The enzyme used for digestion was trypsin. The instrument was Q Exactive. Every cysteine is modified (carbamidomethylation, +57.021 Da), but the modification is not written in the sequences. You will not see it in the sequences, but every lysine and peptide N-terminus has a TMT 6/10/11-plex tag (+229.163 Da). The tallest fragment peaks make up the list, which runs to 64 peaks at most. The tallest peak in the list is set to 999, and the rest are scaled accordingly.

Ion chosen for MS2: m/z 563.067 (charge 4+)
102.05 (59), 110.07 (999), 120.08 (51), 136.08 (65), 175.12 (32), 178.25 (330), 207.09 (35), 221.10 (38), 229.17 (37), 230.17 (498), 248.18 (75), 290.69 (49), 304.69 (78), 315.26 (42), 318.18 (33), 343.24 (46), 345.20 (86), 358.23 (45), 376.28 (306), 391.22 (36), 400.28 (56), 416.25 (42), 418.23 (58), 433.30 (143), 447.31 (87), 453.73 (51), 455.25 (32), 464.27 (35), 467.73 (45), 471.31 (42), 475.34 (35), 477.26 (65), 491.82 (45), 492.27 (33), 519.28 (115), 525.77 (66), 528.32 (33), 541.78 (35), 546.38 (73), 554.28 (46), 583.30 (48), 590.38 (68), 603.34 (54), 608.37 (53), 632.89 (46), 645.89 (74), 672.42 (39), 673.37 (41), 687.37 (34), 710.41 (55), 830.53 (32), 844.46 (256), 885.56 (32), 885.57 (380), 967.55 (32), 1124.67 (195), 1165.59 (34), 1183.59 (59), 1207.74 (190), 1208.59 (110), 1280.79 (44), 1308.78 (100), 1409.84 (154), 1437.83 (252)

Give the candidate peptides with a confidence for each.
QLHVMDETHVINQVK, probability 99%

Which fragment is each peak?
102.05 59 Imm-E
110.07 999 Imm-H
120.08 51 unassigned
136.08 65 unassigned
175.12 32 unassigned
178.25 330 unassigned
207.09 35 unassigned
221.10 38 unassigned
229.17 37 unassigned
230.17 498 tag ion
248.18 75 unassigned
290.69 49 unassigned
304.69 78 b3++
315.26 42 unassigned
318.18 33 unassigned
343.24 46 unassigned
345.20 86 unassigned
358.23 45 b1
376.28 306 y1
391.22 36 unassigned
400.28 56 unassigned
416.25 42 unassigned
418.23 58 unassigned
433.30 143 unassigned
447.31 87 unassigned
453.73 51 unassigned
455.25 32 unassigned
464.27 35 unassigned
467.73 45 unassigned
471.31 42 b2
475.34 35 y2
477.26 65 b6++
491.82 45 unassigned
492.27 33 unassigned
519.28 115 unassigned
525.77 66 unassigned
528.32 33 unassigned
541.78 35 b7++
546.38 73 unassigned
554.28 46 unassigned
583.30 48 b8-H2O++
590.38 68 unassigned
603.34 54 unassigned
608.37 53 b3
632.89 46 unassigned
645.89 74 unassigned
672.42 39 unassigned
673.37 41 unassigned
687.37 34 unassigned
710.41 55 unassigned
830.53 32 y5
844.46 256 unassigned
885.56 32 unassigned
885.57 380 unassigned
967.55 32 unassigned
1124.67 195 unassigned
1165.59 34 b8-H2O
1183.59 59 b8
1207.74 190 unassigned
1208.59 110 unassigned
1280.79 44 unassigned
1308.78 100 unassigned
1409.84 154 unassigned
1437.83 252 unassigned

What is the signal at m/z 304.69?
That peak, m/z 304.69, is b3++: the first 3 residues (QLH), charge 2+.

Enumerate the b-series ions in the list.
b1, b2, b3, b6, b7 and b8.